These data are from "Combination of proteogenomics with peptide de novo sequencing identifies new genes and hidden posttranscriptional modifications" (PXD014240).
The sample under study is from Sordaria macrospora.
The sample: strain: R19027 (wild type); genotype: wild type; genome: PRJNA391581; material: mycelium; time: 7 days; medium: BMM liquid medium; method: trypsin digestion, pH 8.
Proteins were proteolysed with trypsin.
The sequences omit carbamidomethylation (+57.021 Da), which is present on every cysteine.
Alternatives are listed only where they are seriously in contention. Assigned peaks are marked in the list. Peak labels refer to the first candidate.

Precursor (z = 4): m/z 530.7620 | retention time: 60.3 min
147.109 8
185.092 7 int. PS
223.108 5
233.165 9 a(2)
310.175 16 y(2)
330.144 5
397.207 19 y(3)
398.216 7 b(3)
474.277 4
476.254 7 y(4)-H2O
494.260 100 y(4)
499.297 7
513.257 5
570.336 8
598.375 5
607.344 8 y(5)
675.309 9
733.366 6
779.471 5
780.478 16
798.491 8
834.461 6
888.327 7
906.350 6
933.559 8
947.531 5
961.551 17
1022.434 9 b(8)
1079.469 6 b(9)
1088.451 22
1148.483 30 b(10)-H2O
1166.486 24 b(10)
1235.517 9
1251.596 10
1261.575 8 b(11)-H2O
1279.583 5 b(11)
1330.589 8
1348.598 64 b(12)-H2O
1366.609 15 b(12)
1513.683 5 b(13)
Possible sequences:
1. LFHDGWHEGSISFLPSYK	secure, 99%
PTMs: none
Formula: C101H138N24O27
Mass error: +1.2 ppm
Intensity explained: 64%
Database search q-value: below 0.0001
Protein match: Inositol polyphosphate-related phosphatase domain-containing protein (SMACR_02726, A0A8S8ZZU0)
Taxon: Sordaria macrospora
Measured neutral mass: 2119.019 Da